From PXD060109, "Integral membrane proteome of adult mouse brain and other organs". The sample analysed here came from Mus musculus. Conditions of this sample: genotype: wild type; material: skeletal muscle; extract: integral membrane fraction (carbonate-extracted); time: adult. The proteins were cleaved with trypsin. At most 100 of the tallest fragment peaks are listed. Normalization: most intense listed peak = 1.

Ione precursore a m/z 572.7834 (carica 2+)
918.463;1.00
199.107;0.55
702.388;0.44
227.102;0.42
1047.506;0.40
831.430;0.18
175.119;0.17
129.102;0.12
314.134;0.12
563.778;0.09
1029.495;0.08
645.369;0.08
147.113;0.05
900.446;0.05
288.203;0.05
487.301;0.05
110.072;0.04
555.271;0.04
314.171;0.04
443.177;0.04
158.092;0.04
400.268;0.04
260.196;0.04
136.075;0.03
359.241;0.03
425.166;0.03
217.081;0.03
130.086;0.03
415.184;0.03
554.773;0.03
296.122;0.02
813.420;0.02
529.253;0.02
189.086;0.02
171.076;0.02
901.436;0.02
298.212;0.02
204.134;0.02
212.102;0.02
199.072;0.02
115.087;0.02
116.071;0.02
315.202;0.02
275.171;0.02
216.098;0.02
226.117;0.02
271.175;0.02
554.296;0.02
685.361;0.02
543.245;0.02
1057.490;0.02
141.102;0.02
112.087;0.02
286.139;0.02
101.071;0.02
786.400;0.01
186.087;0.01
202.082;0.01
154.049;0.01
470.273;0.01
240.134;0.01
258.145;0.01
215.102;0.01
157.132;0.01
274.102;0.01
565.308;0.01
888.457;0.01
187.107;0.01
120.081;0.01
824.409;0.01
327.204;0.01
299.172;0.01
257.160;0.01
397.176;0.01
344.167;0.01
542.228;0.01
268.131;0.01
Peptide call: PESEGASQALR (0.99)
Molecular formula: C46H77N15O19
Monoisotopic mass: 1143.5520 Da
Error: +0.2 ppm
Bond coverage: 9 of 10
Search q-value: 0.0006
From protein: Pre-B-cell leukemia transcription factor-interacting protein 1 (Pbxip1, Q3TVI8)
Measured neutral mass: 1143.552 Da
Termini: one end was not made by the enzyme
Stretches of unproven order: A6-S7
Assignments: 918.463 -> y9, 199.107 -> a2, 702.388 -> y7, 227.102 -> b2, 1047.506 -> y10, 831.430 -> y8, 175.119 -> y1, 314.134 -> b3, 563.778 -> prec-H2O^2, 1029.495 -> y10-H2O, 645.369 -> y6, 900.446 -> y9-H2O, 288.203 -> y2, 487.301 -> y4, 443.177 -> b4, 158.092 -> y1-NH3, 359.241 -> y3, 425.166 -> b4-H2O, 217.081 -> int. ES, 415.184 -> a4, 296.122 -> b3-H2O, 813.420 -> y8-H2O, 189.086 -> int. ES-CO, 901.436 -> y9-NH3, 199.072 -> int. ES-H2O, 216.098 -> int. SQ, 271.175 -> y2-NH3, 685.361 -> y7-NH3, 112.087 -> imm. R-NH3, 286.139 -> a3, 101.071 -> imm. Q, 470.273 -> y4-NH3, 274.102 -> int. SEG